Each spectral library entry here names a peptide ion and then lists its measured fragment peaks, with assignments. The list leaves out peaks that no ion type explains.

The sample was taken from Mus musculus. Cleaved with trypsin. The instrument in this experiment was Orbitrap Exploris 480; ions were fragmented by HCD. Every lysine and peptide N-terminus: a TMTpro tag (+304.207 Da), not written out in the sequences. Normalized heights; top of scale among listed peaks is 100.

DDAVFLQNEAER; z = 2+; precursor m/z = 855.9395
120.081:13 = immonium F,
175.120:100 = y1,
305.215:18 = cleaved tag,
375.200:20 = y3,
420.243:11 = b1,
535.271:27 = b2,
601.260:12 = y5-NH3,
606.309:25 = b3,
618.287:11 = y5,
705.377:38 = b4,
852.446:36 = b5,
859.429:10 = y7,
965.532:21 = b6,
1006.498:25 = y8,
1105.569:16 = y9,
1176.605:88 = y10,
1291.634:52 = y11
Conf.: 99%

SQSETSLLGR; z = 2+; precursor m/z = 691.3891
158.093:36 = y1-NH3,
175.120:100 = y1,
215.115:26 = y2-NH3,
232.142:28 = y2,
305.215:25 = cleaved tag,
328.200:19 = y3-NH3,
345.227:20 = y3,
392.248:23 = b1,
520.310:17 = b2,
545.344:25 = y5,
607.342:23 = b3,
646.392:65 = y6,
682.384:21 = precursor-H2O++,
682.885:25 = precursor-H2O++ isotope,
736.384:43 = b4,
775.435:19 = y7,
837.435:18 = b5,
862.468:28 = y8,
906.456:31 = b6-H2O,
924.467:62 = b6,
990.532:29 = y9,
1037.551:30 = b7
Conf.: 99%

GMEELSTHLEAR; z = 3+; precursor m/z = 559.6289
158.093:10 = y1-NH3,
175.120:32 = y1,
229.131:10 = y2-NH3,
246.158:48 = y2,
251.152:10 = HL internal,
305.216:9 = cleaved tag,
313.177:26 = y5++,
326.148:8 = STH internal,
362.238:15 = b1,
375.201:22 = y3,
488.286:47 = y4,
493.280:40 = b2,
594.329:8 = a3,
622.323:61 = b3,
625.346:41 = y5,
723.372:18 = a4,
726.394:29 = y6,
751.367:100 = b4,
813.427:58 = y7,
864.453:14 = b5,
926.513:16 = y8,
933.473:10 = b6-H2O,
1034.522:8 = b7-H2O,
1055.555:11 = y9,
1184.596:8 = y10
Conf.: 99%

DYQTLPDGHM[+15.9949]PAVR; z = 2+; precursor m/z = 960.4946
175.120:18 = y1,
305.216:6 = cleaved tag,
420.244:28 = b1,
442.281:19 = y4,
525.317:8 = y5-CH4SO,
583.311:9 = b2,
662.377:6 = y6-CH4SO,
666.338:7 = b9++,
683.375:11 = a3,
711.369:17 = b3,
719.400:100 = y7-CH4SO,
794.409:9 = b4-H2O,
812.419:20 = b4,
897.508:10 = a5,
907.494:10 = b5-H2O,
925.502:33 = b5,
928.492:66 = precursor-CH4SO++,
931.483:43 = y9-CH4SO,
995.477:8 = y9,
1137.582:10 = b7,
1145.618:8 = y11-CH4SO,
1436.744:20 = y13-CH4SO,
1437.742:23 = y13-CH4SO isotope
Conf.: 99%

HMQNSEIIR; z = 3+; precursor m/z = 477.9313
158.094:10 = y1-NH3,
175.120:47 = y1,
202.084:6 = NS internal,
217.084:5 = SE internal,
221.642:37 = b1++,
260.109:5 = MQ internal,
271.179:14 = y2-NH3,
288.205:11 = y2,
305.216:25 = cleaved tag,
313.117:6 = NSE-H2O internal,
331.127:9 = NSE internal,
351.192:11 = b3++,
401.290:17 = y3,
414.281:38 = a1,
421.233:5 = y7-H2O++,
442.276:100 = b1,
442.725:6 = b5-H2O++,
444.212:6 = NSEI internal,
530.333:13 = y4,
545.324:6 = a2,
573.318:26 = b2,
617.366:29 = y5,
714.382:17 = y6-NH3,
731.410:44 = y6,
842.442:25 = y7-NH3,
859.469:18 = y7,
973.486:6 = y8-NH3,
990.511:13 = y8
Conf.: 99%